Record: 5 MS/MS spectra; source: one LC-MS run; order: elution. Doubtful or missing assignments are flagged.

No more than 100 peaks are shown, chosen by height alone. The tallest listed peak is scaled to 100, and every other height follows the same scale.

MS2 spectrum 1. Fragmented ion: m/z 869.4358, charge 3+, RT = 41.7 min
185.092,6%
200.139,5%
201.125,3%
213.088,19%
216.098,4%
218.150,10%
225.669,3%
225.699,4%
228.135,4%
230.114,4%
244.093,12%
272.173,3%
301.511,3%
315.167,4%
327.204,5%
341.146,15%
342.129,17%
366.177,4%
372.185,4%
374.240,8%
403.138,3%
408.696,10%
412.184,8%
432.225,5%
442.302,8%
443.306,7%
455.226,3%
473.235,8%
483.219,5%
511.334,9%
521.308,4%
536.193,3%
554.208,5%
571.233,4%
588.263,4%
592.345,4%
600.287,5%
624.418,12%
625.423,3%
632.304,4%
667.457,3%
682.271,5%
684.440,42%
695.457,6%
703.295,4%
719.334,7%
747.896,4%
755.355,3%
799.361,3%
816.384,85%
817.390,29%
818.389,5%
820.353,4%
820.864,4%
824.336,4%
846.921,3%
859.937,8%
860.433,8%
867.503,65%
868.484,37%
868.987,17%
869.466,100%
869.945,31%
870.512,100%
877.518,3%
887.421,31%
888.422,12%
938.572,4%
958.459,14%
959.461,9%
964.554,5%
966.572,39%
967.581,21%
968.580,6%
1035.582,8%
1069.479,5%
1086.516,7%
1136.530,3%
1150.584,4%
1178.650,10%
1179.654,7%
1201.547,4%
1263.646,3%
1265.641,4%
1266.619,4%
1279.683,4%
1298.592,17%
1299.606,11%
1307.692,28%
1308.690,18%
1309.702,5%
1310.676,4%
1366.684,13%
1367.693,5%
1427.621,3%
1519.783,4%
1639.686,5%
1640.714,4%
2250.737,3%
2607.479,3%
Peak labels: y3 at 432.225, y5 at 632.304, y6 at 719.334, y7 at 816.384, y7^2 at 408.696, y8 at 887.421, y9 at 958.459, y10 at 1086.516, y11 at 1201.547, y12 at 1298.592, b5 at 511.334, b6 at 624.418, b7 at 695.457, b9 at 867.503, b10 at 966.572, b12 at 1178.650, b13 at 1307.692, b15 at 1519.783, b17^2 at 859.937, y7-17 at 799.361, y10-17 at 1069.479, a7 at 667.457, a10 at 938.572, internal PS at 185.092, internal PD at 213.088, internal DQ-28 at 216.098, internal DQ at 244.093, internal PDQ at 341.146, internal PDE at 342.129, internal PDQA at 412.184, internal PDQAA at 483.219, internal PDEPD at 554.208, internal PDEPDQ at 682.271, b6+i at 625.423, y7+i at 817.390, y7+2i at 818.389, b17^2+i at 860.433, y8+i at 888.422, y9+i at 959.461, b10+i at 967.581, b10+2i at 968.580, b12+i at 1179.654, y12+i at 1299.606, b13+i at 1308.690, b13+2i at 1309.702
Top hit: RVAALLAGDVPDEPDQAAPSAEQER selected as M+1
Match probability: 99%
PTMs: none | Elemental formula: C109H177N33O41 | Backbone bonds with an ion: 15 of 24

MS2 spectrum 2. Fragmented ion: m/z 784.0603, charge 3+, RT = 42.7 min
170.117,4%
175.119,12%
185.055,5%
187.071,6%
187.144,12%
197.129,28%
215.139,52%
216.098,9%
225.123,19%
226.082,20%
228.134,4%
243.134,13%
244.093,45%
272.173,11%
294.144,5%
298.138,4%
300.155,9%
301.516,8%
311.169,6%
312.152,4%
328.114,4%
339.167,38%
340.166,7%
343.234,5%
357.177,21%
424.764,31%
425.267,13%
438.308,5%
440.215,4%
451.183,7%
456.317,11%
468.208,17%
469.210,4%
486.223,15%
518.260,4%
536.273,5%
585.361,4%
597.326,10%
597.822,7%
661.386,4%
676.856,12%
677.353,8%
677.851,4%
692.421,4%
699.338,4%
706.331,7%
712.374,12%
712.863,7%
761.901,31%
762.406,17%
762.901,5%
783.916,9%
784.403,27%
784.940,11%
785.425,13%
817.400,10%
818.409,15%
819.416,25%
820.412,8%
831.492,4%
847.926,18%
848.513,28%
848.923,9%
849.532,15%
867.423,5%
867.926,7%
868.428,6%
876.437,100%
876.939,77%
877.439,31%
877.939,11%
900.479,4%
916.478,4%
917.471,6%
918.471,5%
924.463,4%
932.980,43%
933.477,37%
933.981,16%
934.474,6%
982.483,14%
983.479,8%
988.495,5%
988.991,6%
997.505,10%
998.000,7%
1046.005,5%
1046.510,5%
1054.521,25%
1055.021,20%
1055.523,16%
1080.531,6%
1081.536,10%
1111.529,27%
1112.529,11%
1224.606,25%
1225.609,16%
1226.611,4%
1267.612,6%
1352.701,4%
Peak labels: y1 at 175.119, y2 at 272.173, y7 at 848.513, y7^2 at 424.764, y10^2 at 597.326, y12^2 at 712.374, y13^2 at 761.901, y14^2 at 819.416, y15^2 at 847.926, y16^2 at 876.437, y17^2 at 932.980, y18^2 at 997.505, y19^2 at 1054.521, b2 at 243.134, b3 at 357.177, b4 at 486.223, y5-17 at 661.386, y7-17 at 831.492, y16-18^2 at 867.423, y16-17^2 at 867.926, y17-17^2 at 924.463, y18-18^2 at 988.495, y19-17^2 at 1046.005, b2-18 at 225.123, b3-18 at 339.167, b4-18 at 468.208, a2 at 215.139, internal NE-28 at 216.098, internal NE-18 at 226.082, internal IN at 228.134, internal NE at 244.093, internal ELG at 300.155, b3-18+i at 340.166, y7^2+i at 425.267, b4-18+i at 469.210, y10^2+i at 597.822, y13^2+i at 762.406, y13^2+2i at 762.901, y16-17^2+i at 868.428, y16^2+i at 876.939, y16^2+2i at 877.439, y16^2+3i at 877.939, y17^2+i at 933.477, y17^2+2i at 933.981, y17^2+3i at 934.474, y18-18^2+i at 988.991, y18^2+i at 998.000, y19-17^2+i at 1046.510, y19^2+i at 1055.021, y19^2+2i at 1055.523
Top hit: EINELGGDVTETEDGLHIRPR
Match probability: 99%
PTMs: none | Elemental formula: C98H160N30O37 | Backbone bonds with an ion: 12 of 20

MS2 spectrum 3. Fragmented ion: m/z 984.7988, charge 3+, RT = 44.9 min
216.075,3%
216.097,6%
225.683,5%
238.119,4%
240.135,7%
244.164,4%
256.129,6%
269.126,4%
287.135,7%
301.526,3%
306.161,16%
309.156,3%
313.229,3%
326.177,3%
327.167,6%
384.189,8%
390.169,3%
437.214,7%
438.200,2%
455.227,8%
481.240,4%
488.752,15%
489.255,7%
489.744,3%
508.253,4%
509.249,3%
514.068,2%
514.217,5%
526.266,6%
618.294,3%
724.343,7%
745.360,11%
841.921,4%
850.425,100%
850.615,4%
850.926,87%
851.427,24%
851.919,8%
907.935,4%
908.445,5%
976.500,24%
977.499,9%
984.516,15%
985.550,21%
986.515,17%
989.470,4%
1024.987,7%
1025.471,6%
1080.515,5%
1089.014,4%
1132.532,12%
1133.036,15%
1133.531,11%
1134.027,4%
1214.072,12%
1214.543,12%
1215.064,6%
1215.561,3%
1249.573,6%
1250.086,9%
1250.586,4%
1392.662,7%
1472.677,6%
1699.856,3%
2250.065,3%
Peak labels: y2 at 306.161, y8 at 976.500, y8^2 at 488.752, y13^2 at 745.360, y15 at 1699.856, y15^2 at 850.425, y16^2 at 907.935, y17^2 at 989.470, y18^2 at 1024.987, y19^2 at 1089.014, y20^2 at 1132.532, y21^2 at 1214.072, y22^2 at 1249.573, y25^2 at 1392.662, b3 at 240.135, b4 at 327.167, b5 at 455.227, b6 at 526.266, y13-17 at 1472.677, y15-17^2 at 841.921, y19-17^2 at 1080.515, b4-18 at 309.156, b5-18 at 437.214, b5-17 at 438.200, b6-18 at 508.253, internal SQ at 216.097, internal PAS-18 at 238.119, internal PAS at 256.129, internal ASQ-18 at 269.126, internal ASQ at 287.135, internal PASQ at 384.189, internal P[Oxidation]AAE[Methyl]D at 514.217, y8^2+i at 489.255, y15^2+i at 850.926, y15^2+2i at 851.427, y16^2+i at 908.445, y8+i at 977.499, y20^2+i at 1133.036, y20^2+2i at 1133.531, y20^2+3i at 1134.027, y22^2+i at 1250.086, y22^2+2i at 1250.586
Top hit: APASQAYSQAYDPLP[Oxidation]AAE[Methyl]DGTIRNEMR
Match probability: 15%
Alternative assignments: APASQAYSQAYDPLPAAED[Methyl]GTIRNEM[Oxidation]R (10%); APASQAYSQAYDPLPAAE[Methyl]DGTIRNEM[Oxidation]R (5%)

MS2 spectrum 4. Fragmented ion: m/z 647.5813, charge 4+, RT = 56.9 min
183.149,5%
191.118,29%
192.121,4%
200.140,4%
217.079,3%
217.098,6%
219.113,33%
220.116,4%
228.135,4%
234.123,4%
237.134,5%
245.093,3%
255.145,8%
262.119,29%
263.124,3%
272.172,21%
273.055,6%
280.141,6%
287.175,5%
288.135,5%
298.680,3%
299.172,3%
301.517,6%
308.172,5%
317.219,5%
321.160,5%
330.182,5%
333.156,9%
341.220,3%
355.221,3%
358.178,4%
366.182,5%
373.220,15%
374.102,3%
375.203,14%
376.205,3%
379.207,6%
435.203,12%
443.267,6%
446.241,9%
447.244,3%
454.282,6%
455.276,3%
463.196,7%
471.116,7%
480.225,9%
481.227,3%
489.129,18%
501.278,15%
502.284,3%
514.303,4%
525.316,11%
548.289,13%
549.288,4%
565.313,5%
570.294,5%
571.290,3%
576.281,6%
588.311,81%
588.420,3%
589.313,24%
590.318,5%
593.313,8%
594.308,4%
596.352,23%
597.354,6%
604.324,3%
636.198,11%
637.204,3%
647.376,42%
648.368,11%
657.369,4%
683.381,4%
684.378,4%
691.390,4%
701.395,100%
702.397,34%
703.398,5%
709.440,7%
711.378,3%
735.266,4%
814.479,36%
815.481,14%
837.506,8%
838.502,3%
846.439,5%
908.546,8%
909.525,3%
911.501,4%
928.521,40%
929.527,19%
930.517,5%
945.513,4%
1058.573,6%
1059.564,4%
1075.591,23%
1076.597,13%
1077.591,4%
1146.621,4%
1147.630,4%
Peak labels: y3 at 317.219, y4 at 454.282, y5 at 525.316, y6 at 596.352, y6^2 at 298.680, y7 at 709.440, y7^2 at 355.221, b2 at 273.055, b3 at 374.102, b4 at 489.129, b5 at 636.198, b6 at 735.266, y2-18 at 200.140, b4-18 at 471.116, y6+i at 597.354, b5+i at 637.204
Top hit: C[Pyro-carbamidomethyl]ETDFVAKGDKFQAVAGALAAHVAK
Match probability: 40%

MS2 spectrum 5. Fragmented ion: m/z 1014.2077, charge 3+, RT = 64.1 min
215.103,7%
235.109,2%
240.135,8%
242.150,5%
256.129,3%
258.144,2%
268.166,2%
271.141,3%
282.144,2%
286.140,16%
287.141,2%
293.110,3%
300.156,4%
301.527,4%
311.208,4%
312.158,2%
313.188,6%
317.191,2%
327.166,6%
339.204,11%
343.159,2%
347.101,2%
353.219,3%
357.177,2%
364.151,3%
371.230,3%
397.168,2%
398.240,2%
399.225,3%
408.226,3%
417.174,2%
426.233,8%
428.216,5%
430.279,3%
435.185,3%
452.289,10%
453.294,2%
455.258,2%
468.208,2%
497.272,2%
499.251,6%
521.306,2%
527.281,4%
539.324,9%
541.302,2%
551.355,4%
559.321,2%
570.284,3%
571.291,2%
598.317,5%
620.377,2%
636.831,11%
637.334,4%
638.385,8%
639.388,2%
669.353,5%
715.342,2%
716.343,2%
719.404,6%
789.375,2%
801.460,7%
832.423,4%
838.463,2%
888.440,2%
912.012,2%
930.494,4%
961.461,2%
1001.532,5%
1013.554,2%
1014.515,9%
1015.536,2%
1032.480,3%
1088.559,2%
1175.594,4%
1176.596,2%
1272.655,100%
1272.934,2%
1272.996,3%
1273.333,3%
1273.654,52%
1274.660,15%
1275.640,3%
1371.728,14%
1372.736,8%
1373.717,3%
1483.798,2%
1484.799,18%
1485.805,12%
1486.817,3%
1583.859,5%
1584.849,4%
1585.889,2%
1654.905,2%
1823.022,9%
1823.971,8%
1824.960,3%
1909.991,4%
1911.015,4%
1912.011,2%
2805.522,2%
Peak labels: y3 at 317.191, y4 at 430.279, y5 at 559.321, y7 at 801.460, y8 at 930.494, y9 at 1001.532, y10 at 1088.559, y11 at 1175.594, y12 at 1272.655, y12^2 at 636.831, y13 at 1371.728, y14 at 1484.799, y15 at 1583.859, y16 at 1654.905, y18 at 1823.022, y18^2 at 912.012, b2 at 215.103, b3 at 286.140, b4 at 399.225, b5 at 527.281, b6 at 598.317, b7 at 669.353, b8 at 832.423, b9 at 961.461, b10 at 1032.480, y5-18 at 541.302, a3 at 258.144, a4 at 371.230, internal AY at 235.109, internal PAA at 240.135, internal LQ at 242.150, internal SPA at 256.129, internal QAA at 271.141, internal DAL at 300.156, internal ALQ at 313.188, internal SPAA at 327.166, internal PAAV at 339.204, internal PSSA at 343.159, internal AYE at 364.151, internal DALQ at 428.216, internal AAYE at 435.185, internal PAAVL at 452.289, internal PAAVLV at 551.355, b3+i at 287.141, internal PAAVL+i at 453.294, y12^2+i at 637.334, y11+i at 1176.596, y13+i at 1372.736, y14+i at 1485.805, y14+2i at 1486.817, y15+i at 1584.849
Top hit: VDALQAAYEAVSPAAVLVPSSAEGK[Carbamidomethyl]EIAAR
Match probability: 70%

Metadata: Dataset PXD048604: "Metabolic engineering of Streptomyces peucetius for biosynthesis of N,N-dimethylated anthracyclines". Species sampled: Streptomyces peucetius subsp. caesius. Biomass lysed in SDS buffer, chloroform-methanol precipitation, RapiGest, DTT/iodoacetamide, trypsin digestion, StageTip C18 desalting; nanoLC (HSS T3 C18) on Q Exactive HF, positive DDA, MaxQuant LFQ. Digestion enzyme: trypsin. The instrument in this experiment was Q Exactive HF; ions were fragmented by HCD.